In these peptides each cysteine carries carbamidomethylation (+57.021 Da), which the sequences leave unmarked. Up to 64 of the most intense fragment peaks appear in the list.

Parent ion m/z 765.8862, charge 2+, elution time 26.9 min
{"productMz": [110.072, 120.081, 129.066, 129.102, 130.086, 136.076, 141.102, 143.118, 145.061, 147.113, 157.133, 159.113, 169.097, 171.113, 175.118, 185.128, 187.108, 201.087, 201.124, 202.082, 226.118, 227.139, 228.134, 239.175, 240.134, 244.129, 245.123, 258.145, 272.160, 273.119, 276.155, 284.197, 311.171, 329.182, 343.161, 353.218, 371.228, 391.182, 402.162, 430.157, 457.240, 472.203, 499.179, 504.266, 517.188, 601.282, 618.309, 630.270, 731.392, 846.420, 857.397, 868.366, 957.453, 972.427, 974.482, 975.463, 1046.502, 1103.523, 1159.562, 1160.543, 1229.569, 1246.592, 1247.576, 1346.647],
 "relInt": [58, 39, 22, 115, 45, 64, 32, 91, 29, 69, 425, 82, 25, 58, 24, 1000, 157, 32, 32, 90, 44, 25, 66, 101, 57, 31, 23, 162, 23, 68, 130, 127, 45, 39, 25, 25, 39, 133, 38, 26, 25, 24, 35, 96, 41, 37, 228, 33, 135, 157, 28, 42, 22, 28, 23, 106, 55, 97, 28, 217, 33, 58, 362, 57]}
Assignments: y1 at 147.113; y2 at 276.155; y3 at 391.182; y4 at 504.266; y5 at 618.309; y6 at 731.392; y7 at 846.420; y8 at 975.463; y9 at 1046.502; y10 at 1103.523; y11 at 1160.543; y12 at 1247.576; y13 at 1346.647; b2 at 185.128; b3 at 284.197; b4 at 371.228; y1-H2O at 129.102; y1-NH3 at 130.086; y2-H2O at 258.145; y5-NH3 at 601.282; y8-H2O at 957.453; y12-H2O at 1229.569; b4-H2O at 353.218; a2 at 157.133; int(GA) at 129.066; int(AV-CO) at 143.118; int(SG) at 145.061; int(VS-CO) at 159.113; int(VS-H2O) at 169.097; int(AV) at 171.113; int(VS) at 187.108; int(AE) at 201.087; int(SGG) at 202.082; int(VSG-H2O) at 226.118; int(IN) at 228.134; int(VSG) at 244.129; int(SGGA) at 273.119; int(N(deam)IN) at 343.161; int(EN(deam)IN) at 472.203
Leading candidate: LAVSGGAEN(deam)INLDEK (confidence 99%)
PTMs: deamidation on N9 | Chemical formula: C64H107N17O26 | Calculated monoisotopic mass: 1529.7573 Da | Precursor error: +0.3 ppm | Intensity explained: 83% | From protein: Membrane-associated protease 1 (RIL182_02786, C7GEF0) | Residues: 5-19 | Neutral mass: 1529.758 Da | Order not shown by the fragments: L1-A2

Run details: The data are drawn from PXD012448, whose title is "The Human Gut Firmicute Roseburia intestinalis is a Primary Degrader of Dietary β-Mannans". The origin of the sample is Roseburia intestinalis L1-82. The sample: strain: L1-82; genome: PRJNA30005; medium: YCFA with 0.5% acetylated galactoglucomannan; time: mid-exponential phase. The digestion used trypsin. Instrument = Q Exactive; fragmentation = HCD.